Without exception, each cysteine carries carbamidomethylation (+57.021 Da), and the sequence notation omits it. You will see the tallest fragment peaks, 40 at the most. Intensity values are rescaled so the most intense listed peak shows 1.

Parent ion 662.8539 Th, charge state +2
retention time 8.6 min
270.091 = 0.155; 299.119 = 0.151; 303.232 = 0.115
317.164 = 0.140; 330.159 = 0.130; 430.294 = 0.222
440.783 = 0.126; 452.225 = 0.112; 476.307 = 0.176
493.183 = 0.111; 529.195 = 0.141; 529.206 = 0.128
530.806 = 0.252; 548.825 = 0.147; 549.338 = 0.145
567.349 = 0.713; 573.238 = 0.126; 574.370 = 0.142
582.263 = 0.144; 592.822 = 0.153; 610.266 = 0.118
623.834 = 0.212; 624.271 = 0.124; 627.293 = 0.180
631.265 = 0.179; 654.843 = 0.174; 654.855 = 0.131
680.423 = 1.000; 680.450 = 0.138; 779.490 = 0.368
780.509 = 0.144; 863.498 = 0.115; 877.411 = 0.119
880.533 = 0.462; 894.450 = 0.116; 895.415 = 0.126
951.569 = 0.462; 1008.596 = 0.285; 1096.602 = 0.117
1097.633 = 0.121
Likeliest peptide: DNSGATVLHLAAR 0.99
Calculated monoisotopic mass: 1323.6895 Da
Error: +2.8 ppm
Backbone bonds with an ion: 6 of 12
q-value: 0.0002
Neutral mass: 1323.693 Da
Order not fixed by the main ion series: D1-S3, L8-H9, L10-R13
Interpreted peaks: b6-NH3 at 529.195; y6 at 680.423; y7 at 779.490; y8-NH3 at 863.498; b9-H2O at 877.411; y8 at 880.533; b9 at 895.415; y9 at 951.569; y10 at 1008.596

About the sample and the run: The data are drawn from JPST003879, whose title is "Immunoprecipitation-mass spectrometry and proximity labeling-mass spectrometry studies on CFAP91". Sample source (organism): Mus musculus. Sample details: method: nanoLC-MS/MS, timsTOF Pro. Protease for the digest: trypsin.